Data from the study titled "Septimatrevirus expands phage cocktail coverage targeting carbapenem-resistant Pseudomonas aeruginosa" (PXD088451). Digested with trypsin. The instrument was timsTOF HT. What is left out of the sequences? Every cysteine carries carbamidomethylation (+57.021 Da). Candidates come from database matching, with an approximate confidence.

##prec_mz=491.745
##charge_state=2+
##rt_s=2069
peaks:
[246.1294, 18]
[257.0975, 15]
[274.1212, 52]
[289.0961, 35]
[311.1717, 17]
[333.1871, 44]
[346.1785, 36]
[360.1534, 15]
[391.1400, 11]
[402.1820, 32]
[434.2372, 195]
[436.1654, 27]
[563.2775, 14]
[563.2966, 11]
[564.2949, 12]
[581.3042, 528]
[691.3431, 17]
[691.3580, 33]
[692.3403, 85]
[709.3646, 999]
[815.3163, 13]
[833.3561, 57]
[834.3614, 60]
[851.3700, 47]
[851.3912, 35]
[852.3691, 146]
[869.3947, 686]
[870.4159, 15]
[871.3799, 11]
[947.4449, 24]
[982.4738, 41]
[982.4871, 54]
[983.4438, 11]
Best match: ICQFTASR
P(correct): 99%
Other contenders: -
Mods: only the fixed ones
Calculated mass: 981.4702 Da
Cleavages seen: 5 of 7
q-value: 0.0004
Peak annotations: 333.1871 = y3 +ASR | 434.2372 = y4 +T | 581.3042 = y5 +F | 709.3646 = y6 +Q | 869.3947 = y7 +C | 274.1212 = b2 +IC | 402.1820 = b3 +Q | 563.2966 = y5-H2O | 691.3580 = y6-H2O | 692.3403 = y6-NH3 | 346.1785 = y6-H2O^2 | 851.3912 = y7-H2O | 852.3691 = y7-NH3 | 246.1294 = a2 | 982.4738 = p | 289.0961 = int(CQ) | 436.1654 = int(CQF)